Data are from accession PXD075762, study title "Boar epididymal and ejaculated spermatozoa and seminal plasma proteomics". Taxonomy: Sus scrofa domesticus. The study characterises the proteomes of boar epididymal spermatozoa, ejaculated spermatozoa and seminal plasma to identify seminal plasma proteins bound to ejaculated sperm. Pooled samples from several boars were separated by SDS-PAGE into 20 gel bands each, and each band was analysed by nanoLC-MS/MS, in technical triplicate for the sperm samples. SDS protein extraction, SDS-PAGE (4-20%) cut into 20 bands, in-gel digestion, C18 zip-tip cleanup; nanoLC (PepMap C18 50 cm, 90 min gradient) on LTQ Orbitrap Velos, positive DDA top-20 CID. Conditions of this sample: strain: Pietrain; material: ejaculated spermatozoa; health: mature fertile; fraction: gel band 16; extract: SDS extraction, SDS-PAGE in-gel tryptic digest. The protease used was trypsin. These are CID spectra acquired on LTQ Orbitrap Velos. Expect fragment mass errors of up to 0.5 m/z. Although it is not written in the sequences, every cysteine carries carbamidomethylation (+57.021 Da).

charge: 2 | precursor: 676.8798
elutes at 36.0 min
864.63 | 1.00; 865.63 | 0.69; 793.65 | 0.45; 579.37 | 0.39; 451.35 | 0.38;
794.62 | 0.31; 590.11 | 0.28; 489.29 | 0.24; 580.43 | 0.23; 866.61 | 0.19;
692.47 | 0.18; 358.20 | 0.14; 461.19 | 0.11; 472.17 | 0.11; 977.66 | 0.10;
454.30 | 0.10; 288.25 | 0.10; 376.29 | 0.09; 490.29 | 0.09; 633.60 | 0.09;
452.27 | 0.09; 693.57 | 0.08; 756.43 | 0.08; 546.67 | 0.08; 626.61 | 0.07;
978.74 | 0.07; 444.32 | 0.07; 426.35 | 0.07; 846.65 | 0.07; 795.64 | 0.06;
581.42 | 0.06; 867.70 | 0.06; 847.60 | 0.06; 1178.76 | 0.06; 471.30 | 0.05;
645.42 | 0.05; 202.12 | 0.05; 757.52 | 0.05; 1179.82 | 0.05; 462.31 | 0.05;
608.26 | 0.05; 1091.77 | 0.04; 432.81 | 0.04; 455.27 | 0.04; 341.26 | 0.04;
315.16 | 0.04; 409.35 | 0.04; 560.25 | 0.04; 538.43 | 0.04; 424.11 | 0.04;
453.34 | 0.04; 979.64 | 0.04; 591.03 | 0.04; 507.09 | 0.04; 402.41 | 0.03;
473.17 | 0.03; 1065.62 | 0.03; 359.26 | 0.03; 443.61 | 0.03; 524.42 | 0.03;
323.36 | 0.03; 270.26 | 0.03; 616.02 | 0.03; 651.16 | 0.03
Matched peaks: 270.26 [y2-18] | 288.25 [y2] | 358.20 [b4-18] | 376.29 [b4] | 432.81 [y7(2+)] | 451.35 [y3] | 452.27 [y3 iso1] | 461.19 [a5] | 471.30 [b5-18] | 472.17 [b5-17] | 473.17 [b5-17 iso1] | 489.29 [b5] | 490.29 [b5 iso1] | 560.25 [b6] | 579.37 [y4] | 590.11 [y10(2+) or b11(2+)] | 633.60 [y11(2+)] | 692.47 [y5] | 693.57 [y5 iso1] | 756.43 [b8-18] | 793.65 [y6] | 846.65 [y7-18] | 864.63 [y7] | 865.63 [y7 iso1] | 977.66 [y8] | 978.74 [y8 iso1] | 1065.62 [b10] | 1091.77 [y9]
Interpretation: SSSNIATIKYLR, 99%
Modifications: none
Precursor mass error: -0.7 ppm
Intensity explained: 69%
Bond coverage: 9 of 11
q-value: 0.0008
Measured neutral mass: 1351.745 Da
Stretches of unproven order: L11-R12